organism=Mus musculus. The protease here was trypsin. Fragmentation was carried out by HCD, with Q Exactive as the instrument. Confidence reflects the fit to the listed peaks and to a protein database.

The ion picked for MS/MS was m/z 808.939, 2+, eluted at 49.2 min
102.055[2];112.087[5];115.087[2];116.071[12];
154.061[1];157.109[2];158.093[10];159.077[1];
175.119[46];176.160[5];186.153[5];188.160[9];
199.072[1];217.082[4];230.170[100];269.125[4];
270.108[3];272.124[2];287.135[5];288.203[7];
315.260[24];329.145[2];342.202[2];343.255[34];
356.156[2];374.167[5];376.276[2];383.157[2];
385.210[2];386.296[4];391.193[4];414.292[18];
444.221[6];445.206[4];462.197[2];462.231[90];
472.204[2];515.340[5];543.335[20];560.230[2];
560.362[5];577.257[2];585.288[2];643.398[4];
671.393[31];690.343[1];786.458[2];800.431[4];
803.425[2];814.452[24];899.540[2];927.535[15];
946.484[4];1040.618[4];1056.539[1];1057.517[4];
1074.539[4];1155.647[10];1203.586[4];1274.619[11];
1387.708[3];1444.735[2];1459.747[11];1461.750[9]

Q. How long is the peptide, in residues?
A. Residue count: 12.

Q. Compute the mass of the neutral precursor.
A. Result 1615.863 Da; calc: (m/z − 1.00728) × 2.

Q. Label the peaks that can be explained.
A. [(175.119, "y1 +R"), (391.193, "y3 +SE"), (462.231, "y4 +A"), (577.257, "y5 +D"), (690.343, "y6 +L"), (803.425, "y7 +L"), (946.484, "y8 +E[Methyl]"), (1074.539, "y9 +Q"), (1203.586, "y10 +E"), (1274.619, "y11 +A"), (343.255, "b1 +[TMT6plex]-I"), (414.292, "b2 +A"), (543.335, "b3 +E"), (671.393, "b4 +Q"), (814.452, "b5 +E[Methyl]"), (927.535, "b6 +L"), (1040.618, "b7 +L"), (1155.647, "b8 +D"), (157.109, "y1-H2O"), (158.093, "y1-NH3"), (287.135, "y2-NH3"), (374.167, "y3-NH3"), (444.221, "y4-H2O"), (445.206, "y4-NH3"), (560.230, "y5-NH3"), (1056.539, "y9-H2O"), (1057.517, "y9-NH3"), (315.260, "a1"), (386.296, "a2"), (515.340, "a3"), (643.398, "a4"), (786.458, "a5"), (899.540, "a6"), (800.431, "parent-NH3^2+"), (159.077, "internal AS"), (199.072, "internal SE-H2O"), (217.082, "internal SE"), (272.124, "internal QE[Methyl]"), (329.145, "internal AEQ"), (342.202, "internal LLD"), (385.210, "internal QE[Methyl]L"), (472.204, "internal AEQE[Methyl]"), (102.055, "imm(E)"), (112.087, "imm(R-NH3)"), (230.170, "cleaved tag")]

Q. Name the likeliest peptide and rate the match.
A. [TMT6plex]-IAEQE[Methyl]LLDASER
Certainty: 90%

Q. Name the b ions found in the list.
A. b1, b2, b3, b4, b5, b6, b7 and b8.

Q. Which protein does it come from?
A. Myosin-2 (Myh2, G3UW82), residues 1708 to 1719; the same sequence is also encoded elsewhere (other genes: 2).

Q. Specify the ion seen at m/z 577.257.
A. m/z 577.257 represents y5, namely the last 5 residues (DASER), charge 1+.